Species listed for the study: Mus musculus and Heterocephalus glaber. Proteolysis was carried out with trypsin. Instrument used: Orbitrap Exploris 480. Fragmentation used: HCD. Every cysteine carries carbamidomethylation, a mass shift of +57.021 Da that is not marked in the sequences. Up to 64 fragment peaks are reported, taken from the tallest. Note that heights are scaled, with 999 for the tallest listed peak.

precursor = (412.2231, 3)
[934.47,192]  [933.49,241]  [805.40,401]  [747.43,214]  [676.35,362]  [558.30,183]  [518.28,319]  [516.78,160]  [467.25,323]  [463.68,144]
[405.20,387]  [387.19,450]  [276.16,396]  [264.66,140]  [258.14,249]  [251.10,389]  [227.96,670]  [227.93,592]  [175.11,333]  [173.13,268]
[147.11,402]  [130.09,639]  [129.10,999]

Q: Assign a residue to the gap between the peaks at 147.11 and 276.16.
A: The separation is 129.05, consistent with glutamate (E) at residue mass 129.04.

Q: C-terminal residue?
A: K, lysine.

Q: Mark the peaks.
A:
y1: 147.11
y2: 276.16
y3: 405.20
y4: 518.28
y6: 676.35
y7: 805.40
y8: 933.49
y8^2: 467.25
y9^2: 516.78
y1-18: 129.10
y1-17: 130.09
y2-18: 258.14
y3-18: 387.19
y10-18^2: 558.30
a2: 175.11

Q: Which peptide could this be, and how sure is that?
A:
#1 TTVKESAIEEK [0.99]